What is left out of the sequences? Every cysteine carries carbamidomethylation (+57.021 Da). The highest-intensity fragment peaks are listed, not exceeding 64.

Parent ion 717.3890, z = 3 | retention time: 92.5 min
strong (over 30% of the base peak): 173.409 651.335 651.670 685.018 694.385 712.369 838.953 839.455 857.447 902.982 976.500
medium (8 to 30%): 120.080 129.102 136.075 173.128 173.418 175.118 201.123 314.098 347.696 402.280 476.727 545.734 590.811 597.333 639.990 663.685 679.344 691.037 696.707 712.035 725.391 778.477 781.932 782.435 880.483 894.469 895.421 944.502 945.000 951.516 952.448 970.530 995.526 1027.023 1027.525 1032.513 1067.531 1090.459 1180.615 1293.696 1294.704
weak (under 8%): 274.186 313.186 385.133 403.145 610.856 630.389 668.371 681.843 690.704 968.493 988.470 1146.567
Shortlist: {"ITMQNLNDRLASYLDKVR": "50%", "LTMQNLNDRLASYLDKVR": "50%"}
The I/L forms fit the peaks equally well.
Neutral mass: 2149.145 Da
Assignments (top candidate): y1 +R at 175.118 | y2 +V at 274.186 | y3 +K at 402.280 | y5 +LD at 630.389 | y7 +SY at 880.483 | y8 +A at 951.516 | y10++ +RL at 610.856 | y11++ +D at 668.371 | y12++ +N at 725.391 | y13++ +L at 781.932 | y14++ +N at 838.953 | y15++ +Q at 902.982 | y16++ +M at 968.493 | b12++ at 679.344 | y15-NH3++ at 894.469 | immonium Y at 136.075 | y13++ iso1 at 782.435 | y14++ iso1 at 839.455

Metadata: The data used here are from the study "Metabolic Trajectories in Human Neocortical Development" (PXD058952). Taxonomy: Homo sapiens. Protein cleavage by trypsin. The mass spectrometer used was Orbitrap Fusion, with HCD as the fragmentation method.